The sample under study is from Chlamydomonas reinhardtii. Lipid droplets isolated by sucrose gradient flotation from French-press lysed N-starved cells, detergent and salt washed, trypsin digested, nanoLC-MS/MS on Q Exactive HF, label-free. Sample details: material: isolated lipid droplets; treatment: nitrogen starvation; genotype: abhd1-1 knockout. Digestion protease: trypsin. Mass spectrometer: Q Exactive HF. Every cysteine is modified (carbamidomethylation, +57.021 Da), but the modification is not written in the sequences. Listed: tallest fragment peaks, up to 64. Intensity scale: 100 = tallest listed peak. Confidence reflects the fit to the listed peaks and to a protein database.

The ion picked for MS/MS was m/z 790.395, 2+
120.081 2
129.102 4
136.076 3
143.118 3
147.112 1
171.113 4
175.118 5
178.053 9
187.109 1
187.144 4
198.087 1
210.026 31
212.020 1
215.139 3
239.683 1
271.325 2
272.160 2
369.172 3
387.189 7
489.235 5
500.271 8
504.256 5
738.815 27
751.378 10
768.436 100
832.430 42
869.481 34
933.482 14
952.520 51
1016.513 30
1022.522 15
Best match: GLTDIM(+15.99)TPLQTAM(+15.99)R (confidence 0.99)
Monoisotopic mass: 1578.7746 Da | Intensity explained: 59% | Backbone bonds with an ion: 7 of 13 | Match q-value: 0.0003 | Taxon: Chlamydomonas reinhardtii | Neutral mass: 1578.775 Da
Assigned peaks:
- a2, 143.118
- b2, 171.113
- y1, 175.118
- b3, 272.160
- b4-H2O, 369.172
- b4, 387.189
- b5, 500.271
- y7-CH4SO, 768.436
- y7, 832.430
- y8-CH4SO, 869.481
- y8, 933.482
- y9-CH4SO, 1016.513